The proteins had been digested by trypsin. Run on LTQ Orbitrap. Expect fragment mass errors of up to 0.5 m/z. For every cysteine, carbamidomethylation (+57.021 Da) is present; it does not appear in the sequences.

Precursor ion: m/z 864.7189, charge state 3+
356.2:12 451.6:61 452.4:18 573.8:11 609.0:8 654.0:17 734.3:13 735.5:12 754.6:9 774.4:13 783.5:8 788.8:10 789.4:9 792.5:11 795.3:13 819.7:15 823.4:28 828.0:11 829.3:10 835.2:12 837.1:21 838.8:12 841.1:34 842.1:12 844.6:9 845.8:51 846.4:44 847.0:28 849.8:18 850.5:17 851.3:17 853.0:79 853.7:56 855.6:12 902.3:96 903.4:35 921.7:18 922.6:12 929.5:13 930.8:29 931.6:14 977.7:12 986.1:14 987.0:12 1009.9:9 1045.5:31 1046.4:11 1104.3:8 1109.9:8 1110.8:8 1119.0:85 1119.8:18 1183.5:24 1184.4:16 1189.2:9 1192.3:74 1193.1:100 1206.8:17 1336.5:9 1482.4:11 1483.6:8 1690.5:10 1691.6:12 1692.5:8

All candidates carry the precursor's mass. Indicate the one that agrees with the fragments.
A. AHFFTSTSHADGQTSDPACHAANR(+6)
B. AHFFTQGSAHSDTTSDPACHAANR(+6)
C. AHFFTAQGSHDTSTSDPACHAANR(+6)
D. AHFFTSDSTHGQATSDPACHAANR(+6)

B, peptide AHFFTQGSAHSDTTSDPACHAANR(+6). The b and y ions that match come to 16 for A, 20 for B, 17 for C and 16 for D.

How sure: firm
Identified fragments:
356.2  b3
451.6  y8++
654.0  y12++
734.3  y6
788.8  b15++
789.4  b7
823.4  y15++
837.1  b16-H2O++
841.1  y23+++
845.8  b16++
902.3  y8 or y17++
929.5  b9-H2O
930.8  y18++
986.1  y19-H2O++
1009.9  b19++
1045.5  y20++
1104.3  y10
1119.0  y21++
1192.3  y22++
1206.8  b23++